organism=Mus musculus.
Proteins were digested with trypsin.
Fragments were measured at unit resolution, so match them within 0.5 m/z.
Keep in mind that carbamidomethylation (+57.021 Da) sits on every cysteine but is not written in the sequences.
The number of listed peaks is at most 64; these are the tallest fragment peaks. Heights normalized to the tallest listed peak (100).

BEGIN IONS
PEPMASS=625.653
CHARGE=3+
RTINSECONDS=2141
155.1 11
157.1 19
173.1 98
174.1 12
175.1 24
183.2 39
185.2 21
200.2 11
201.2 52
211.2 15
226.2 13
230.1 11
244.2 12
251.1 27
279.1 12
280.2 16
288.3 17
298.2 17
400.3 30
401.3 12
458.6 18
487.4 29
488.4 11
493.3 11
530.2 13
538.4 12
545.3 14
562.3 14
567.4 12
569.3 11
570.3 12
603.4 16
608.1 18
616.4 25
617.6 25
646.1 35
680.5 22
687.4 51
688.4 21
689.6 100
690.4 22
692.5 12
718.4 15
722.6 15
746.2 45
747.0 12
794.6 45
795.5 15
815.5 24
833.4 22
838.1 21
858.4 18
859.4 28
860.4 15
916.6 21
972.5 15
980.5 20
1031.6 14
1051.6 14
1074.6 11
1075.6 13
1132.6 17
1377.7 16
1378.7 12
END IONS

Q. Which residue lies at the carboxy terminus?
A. R = arginine.

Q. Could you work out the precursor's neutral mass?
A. 1873.937 Da, calculated as (m/z − 1.00728) × 3.

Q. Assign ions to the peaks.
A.
175.1,y1
400.3,y4
487.4,y5
244.2,y5^2+
616.4,y6
687.4,y7
815.5,y8
916.6,y9
1031.6,y10
1132.6,y11
617.6,y12^2+
646.1,y13^2+
1377.7,y14
689.6,y14^2+
746.2,y15^2+
794.6,y16^2+
838.1,y17^2+
201.2,b2
288.3,b3
680.5,y14-H2O^2+
183.2,b2-H2O
173.1,a2
488.4,y5 M+1
688.4,y7 M+1
1378.7,y14 M+1

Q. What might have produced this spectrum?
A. SLSPLSGTTDTKAESPAGR
Chance of being right: 99%

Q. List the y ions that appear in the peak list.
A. y1, y4, y5, y6, y7, y8, y9, y10, y11, y12, y13, y14, y15, y16 and y17.

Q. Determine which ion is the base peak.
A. Identity of m/z 689.6: y14^2+ - the last 14 residues (SGTTDTKAESPAGR), charge 2+.

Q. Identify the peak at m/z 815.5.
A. The peak at m/z 815.5 comes from y8, that is, the last 8 residues (KAESPAGR), charge 1+.